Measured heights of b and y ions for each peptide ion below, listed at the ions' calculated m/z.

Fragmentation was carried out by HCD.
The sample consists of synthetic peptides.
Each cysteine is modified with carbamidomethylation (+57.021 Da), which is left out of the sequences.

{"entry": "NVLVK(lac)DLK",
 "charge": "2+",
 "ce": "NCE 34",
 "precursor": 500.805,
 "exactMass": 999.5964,
 "m_z": [147.113, 214.119, 260.197, 327.203, 375.224, 575.340, 674.408, 787.492],
 "intensity": [263, 325, 219, 87, 181, 427, 402, 999],
 "ann": ["y1", "b2", "y2", "b3", "y3", "y4", "y5", "y6"]}

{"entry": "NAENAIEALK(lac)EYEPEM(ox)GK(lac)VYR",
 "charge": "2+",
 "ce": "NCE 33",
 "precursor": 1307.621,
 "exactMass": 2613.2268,
 "m_z": [175.119, 186.087, 315.130, 500.210, 1067.519, 1488.667],
 "intensity": [402, 645, 529, 857, 999, 459],
 "ann": ["y1", "b2", "b3", "b5", "y8", "y11"]}

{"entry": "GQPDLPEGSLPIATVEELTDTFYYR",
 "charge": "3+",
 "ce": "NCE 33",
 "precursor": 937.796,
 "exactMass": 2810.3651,
 "m_z": [175.119, 186.087, 283.140, 338.182, 398.167, 483.222, 501.246, 511.251, 648.314, 749.362, 864.389, 965.436, 994.484, 1078.520, 1207.563, 1275.658, 1313.650, 1336.606, 1376.706, 1435.674, 1536.722, 1607.759, 1817.896],
 "intensity": [360, 276, 144, 160, 52, 54, 233, 290, 205, 509, 541, 999, 158, 333, 400, 93, 256, 579, 91, 91, 140, 139, 91],
 "ann": ["y1", "b2", "b3", "y2", "b4", "y7^2", "y3", "b5", "y4", "y5", "y6", "y7", "b10", "y8", "y9", "b13", "y23^2", "y10", "b14", "y11", "y12", "y13", "y15"]}

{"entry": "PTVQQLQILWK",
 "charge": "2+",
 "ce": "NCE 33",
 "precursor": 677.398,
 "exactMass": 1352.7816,
 "m_z": [147.113, 199.108, 298.176, 333.192, 426.235, 446.276, 554.293, 559.360, 667.377, 687.419, 795.436, 800.503, 908.520, 928.561, 1021.604, 1056.620, 1155.688, 1256.736],
 "intensity": [464, 860, 227, 999, 298, 404, 241, 306, 214, 254, 422, 544, 309, 451, 94, 615, 521, 219],
 "ann": ["y1", "b2", "b3", "y2", "b4", "y3", "b5", "y4", "b6", "y5", "b7", "y6", "b8", "y7", "b9", "y8", "y9", "y10"]}

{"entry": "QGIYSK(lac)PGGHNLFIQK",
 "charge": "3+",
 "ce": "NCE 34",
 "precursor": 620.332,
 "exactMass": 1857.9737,
 "m_z": [147.113, 186.087, 268.166, 275.171, 299.171, 388.255, 450.259, 452.232, 462.235, 478.769, 507.280, 535.324, 555.806, 648.408, 655.864, 699.380, 762.451, 780.912, 837.454, 899.510, 956.531, 1013.553, 1110.605],
 "intensity": [398, 307, 29, 219, 265, 113, 45, 123, 30, 67, 56, 136, 999, 79, 203, 34, 137, 78, 186, 39, 68, 150, 996],
 "ann": ["y1", "b2", "y4^2", "y2", "b3", "y3", "y7^2", "b8^2", "b4", "y8^2", "y9^2", "y4", "y10^2", "y5", "y11^2", "y12^2", "y6", "y13^2", "y14^2", "y7", "y8", "y9", "y10"]}

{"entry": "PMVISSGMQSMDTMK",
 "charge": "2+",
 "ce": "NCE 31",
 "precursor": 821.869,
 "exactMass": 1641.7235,
 "m_z": [147.113, 229.101, 278.153, 328.169, 379.201, 420.683, 441.253, 486.203, 494.228, 528.285, 558.230, 601.746, 615.317, 625.268, 658.288, 672.339, 712.300, 773.343, 803.379, 840.359, 971.399, 1018.470, 1028.421, 1115.453, 1202.485, 1264.537, 1315.569, 1365.585, 1414.637, 1545.678],
 "intensity": [56, 999, 38, 727, 96, 1, 85, 5, 76, 43, 11, 6, 10, 44, 1, 11, 112, 2, 9, 47, 31, 3, 85, 147, 312, 5, 201, 3, 106, 18],
 "ann": ["y1", "b2", "y2", "b3", "y3", "y7^2", "b4", "y8^2", "y4", "b5", "y10^2", "y11^2", "b6", "y5", "y12^2", "b7", "y6", "y14^2", "b8", "y7", "y8", "b10", "y9", "y10", "y11", "b12", "y12", "b13", "y13", "y14"]}